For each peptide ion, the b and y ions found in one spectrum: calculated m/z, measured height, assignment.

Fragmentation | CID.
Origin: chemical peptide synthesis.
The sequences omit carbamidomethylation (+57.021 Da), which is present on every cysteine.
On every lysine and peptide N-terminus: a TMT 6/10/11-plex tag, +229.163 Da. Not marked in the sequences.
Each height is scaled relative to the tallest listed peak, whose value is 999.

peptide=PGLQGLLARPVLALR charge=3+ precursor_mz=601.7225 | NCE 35
175.119 50 y1+
334.726 30 y6++
359.240 30 y3+
384.244 50 b2+
448.295 30 y8++
472.324 50 y4+
497.328 90 b3+
504.837 40 y9++
561.380 30 y10++
568.361 410 b9++
571.393 50 y5+
589.890 90 y11++
625.387 60 b4+
653.919 80 y12++
666.422 120 b11++
668.445 509 y6+
682.409 220 b5+
710.462 20 y13++
722.964 290 b12++
738.972 110 y14++
758.482 939 b13++
795.493 250 b6+
815.024 949 b14++
824.547 999 y7+
908.577 60 b7+
979.614 40 b8+

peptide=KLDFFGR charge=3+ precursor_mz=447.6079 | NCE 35
175.119 30 y1+
294.218 60 b1++
350.760 50 b2++
379.209 40 y3+
408.273 999 b3++
481.807 120 b4++
526.277 350 y4+
555.342 210 b5++
583.852 250 b6++
641.304 40 y5+
754.388 30 y6+

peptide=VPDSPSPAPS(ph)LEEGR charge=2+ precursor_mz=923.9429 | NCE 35
329.239 320 b1+
361.183 50 y3+
426.291 10 b2+
434.184 10 y7++
469.703 30 y8++
490.226 80 y4+
518.229 30 y9++
541.318 999 b3+
561.745 30 y10++
603.310 180 y5+
610.271 40 y11++
628.350 110 b4+
653.787 60 y12++
711.301 130 y13++
725.403 90 b5+
759.827 70 y14++
770.308 180 y6+
812.435 210 b6+
867.361 350 y7+
909.488 190 b7+
938.398 60 y8+
980.525 539 b8+
1035.451 180 y9+
1077.578 30 b9+
1122.483 190 y10+
1219.535 50 y11+
1244.576 30 b10+
1306.568 340 y12+
1357.660 20 b11+
1421.594 300 y13+
1486.703 30 b12+
1518.647 240 y14+
1615.745 40 b13+
1672.767 70 b14+

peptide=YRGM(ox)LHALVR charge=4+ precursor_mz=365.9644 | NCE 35
175.119 68 y1+
194.139 23 y3++
229.658 159 y4++
274.187 522 y2+
275.171 114 b2++
298.187 34 y5++
303.682 23 b3++
304.841 386 y8+++
335.183 590 b6+++
354.729 23 y6++
356.875 23 y9+++
358.862 45 b7+++
377.199 34 b4++
387.271 636 y3+
393.234 23 b1+
396.557 34 b8+++
428.247 11 y7++
429.580 23 b9+++
433.741 91 b5++
456.758 102 y8++
458.309 500 y4+
502.271 999 b6++
537.789 204 b7++
594.331 34 b8++
595.367 11 y5+

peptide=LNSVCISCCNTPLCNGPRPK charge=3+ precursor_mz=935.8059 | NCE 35
315.218 75 y3++
343.254 172 b1+
363.745 32 y4++
376.276 129 y1+
392.256 86 y5++
449.277 54 y6++
457.297 193 b2+
473.328 322 y2+
529.292 97 y7++
544.329 301 b3+
585.834 32 y8++
629.430 21 y3+
634.361 505 y9++
643.398 430 b4+
684.885 236 y10++
726.482 107 y4+
741.906 107 y11++
783.504 204 y5+
803.428 623 b5+
821.921 226 y12++
897.547 193 y6+
901.937 301 y13++
916.512 537 b6+
945.453 387 y14++
1001.995 236 y15++
1003.544 376 b7+
1057.577 236 y7+
1082.010 698 y16++
1131.544 107 y17++
1163.575 140 b8+
1167.045 172 b18++
1170.661 97 y8+
1175.060 236 y18++
1215.571 97 b19++
1232.082 580 y19++
1267.714 999 y9+
1323.606 226 b9+
1368.762 97 y10+
1437.649 129 b10+
1482.805 75 y11+
1538.696 183 b11+
1642.835 43 y12+
1748.833 32 b13+
1802.866 21 y13+
1889.898 54 y14+

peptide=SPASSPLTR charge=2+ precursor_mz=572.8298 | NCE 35
175.119 90 y1+
276.167 20 y2+
287.171 50 y5++
317.202 460 b1+
414.732 20 y8++
485.292 90 b3+
486.303 120 y4+
659.356 300 b5+
660.367 130 y6+
731.405 40 y7+
828.457 999 y8+
869.493 190 b7+
970.541 150 b8+

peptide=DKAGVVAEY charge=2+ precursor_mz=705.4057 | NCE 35
345.197 120 b1+
415.760 170 b4++
465.295 629 b5++
514.829 549 b6++
550.347 909 b7++
614.869 999 b8++
773.492 30 b3+
830.514 30 b4+
929.582 90 b5+
1028.651 70 b6+
1065.614 120 y8+
1099.688 50 b7+

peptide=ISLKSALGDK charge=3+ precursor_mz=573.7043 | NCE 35
188.642 20 y1++
331.208 20 y4++
343.254 140 b1+
376.276 599 y1+
430.286 80 b2+
450.818 190 b4++
491.303 60 y2+
494.334 250 b5++
529.852 350 b6++
543.370 70 b3+
548.324 270 y3+
586.394 290 b7++
588.871 80 y7++
614.905 80 b8++
645.413 120 y8++
661.408 190 y4+
672.419 999 b9++
688.929 729 y9++
732.445 100 y5+
819.477 120 y6+
900.628 20 b4+
987.660 20 b5+
1171.781 20 b7+

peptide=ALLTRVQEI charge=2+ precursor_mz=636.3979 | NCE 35
301.207 200 b1+
389.203 10 y3+
392.766 180 b5++
414.291 200 b2+
442.300 50 b6++
506.329 230 b7++
527.375 290 b3+
570.851 999 b8++
628.423 120 b4+
644.373 30 y5+
745.420 180 y6+
784.524 50 b5+
858.504 260 y7+
883.593 30 b6+
971.588 290 y8+
1011.651 30 b7+
1140.694 10 b8+